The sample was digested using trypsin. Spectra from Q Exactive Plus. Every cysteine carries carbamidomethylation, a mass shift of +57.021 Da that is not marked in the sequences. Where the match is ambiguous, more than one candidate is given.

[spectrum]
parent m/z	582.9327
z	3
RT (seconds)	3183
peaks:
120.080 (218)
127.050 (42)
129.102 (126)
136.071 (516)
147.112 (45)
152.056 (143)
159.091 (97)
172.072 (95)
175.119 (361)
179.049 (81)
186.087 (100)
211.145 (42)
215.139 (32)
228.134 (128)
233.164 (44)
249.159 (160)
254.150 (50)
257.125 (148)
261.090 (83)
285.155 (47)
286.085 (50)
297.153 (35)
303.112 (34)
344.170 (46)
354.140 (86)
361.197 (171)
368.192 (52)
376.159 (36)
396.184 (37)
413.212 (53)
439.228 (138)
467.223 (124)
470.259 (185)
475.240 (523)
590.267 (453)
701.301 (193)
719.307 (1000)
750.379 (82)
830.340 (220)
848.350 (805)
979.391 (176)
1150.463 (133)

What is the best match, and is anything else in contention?
GGINAALGNMEEDNWR
Confidence: very high

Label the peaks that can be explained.
159.091 [imm. W]; 172.072 [GN internal]; 175.119 [y1]; 186.087 [NA internal]; 228.134 [b3]; 257.125 [NAA internal]; 261.090 [ME internal]; 285.155 [GIN internal]; 303.112 [GNM internal]; 344.170 [y2-NH3]; 361.197 [y2]; 396.184 [b5-NH3]; 413.212 [b5]; 467.223 [b6-NH3]; 475.240 [y3]; 590.267 [y4]; 701.301 [y5-H2O]; 719.307 [y5]; 830.340 [y6-H2O]; 848.350 [y6]; 979.391 [y7]; 1150.463 [y9]

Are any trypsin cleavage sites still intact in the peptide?
Missed cleavages: none.

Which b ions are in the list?
b3 and b5.